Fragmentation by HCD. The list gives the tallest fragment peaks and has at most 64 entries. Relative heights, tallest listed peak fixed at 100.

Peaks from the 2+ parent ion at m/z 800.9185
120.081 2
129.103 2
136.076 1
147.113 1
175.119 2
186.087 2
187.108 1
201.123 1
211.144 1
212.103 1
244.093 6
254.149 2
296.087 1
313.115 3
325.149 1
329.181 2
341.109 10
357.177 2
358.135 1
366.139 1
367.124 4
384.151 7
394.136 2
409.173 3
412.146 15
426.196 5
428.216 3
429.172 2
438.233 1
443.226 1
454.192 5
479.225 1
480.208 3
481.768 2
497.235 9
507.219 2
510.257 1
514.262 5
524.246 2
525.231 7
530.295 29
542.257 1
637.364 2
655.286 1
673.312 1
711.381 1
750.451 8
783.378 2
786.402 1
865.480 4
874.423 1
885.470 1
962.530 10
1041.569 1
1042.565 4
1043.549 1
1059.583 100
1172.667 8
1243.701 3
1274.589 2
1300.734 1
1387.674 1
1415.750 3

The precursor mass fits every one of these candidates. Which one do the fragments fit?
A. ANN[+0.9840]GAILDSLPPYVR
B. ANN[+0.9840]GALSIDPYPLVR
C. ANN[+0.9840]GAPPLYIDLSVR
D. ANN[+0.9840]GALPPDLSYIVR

Option D. Totals of matched b and y ions: 11 for A, 11 for B, 9 for C and 16 for D.

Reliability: very high
Peak annotations: {"immonium Y": 136.076, "y1": 175.119, "b2": 186.087, "internal LS": 201.123, "internal LP": 211.144, "internal N[+0.9840]GA": 244.093, "b4-NH3": 341.109, "internal N[+0.9840]GAL": 357.177, "b4": 358.135, "b5-NH3": 412.146, "b5": 429.172, "y8^2": 481.768, "internal PPDLS": 510.257, "a6": 514.262, "b6-H2O": 524.246, "b6-NH3": 525.231, "y9^2": 530.295, "b6": 542.257, "y5": 637.364, "y6": 750.451, "y7": 865.480, "y8": 962.530, "y9-H2O": 1041.569, "y9-NH3": 1042.565, "y9": 1059.583, "y10": 1172.667, "y11": 1243.701, "y12": 1300.734, "y13": 1415.750}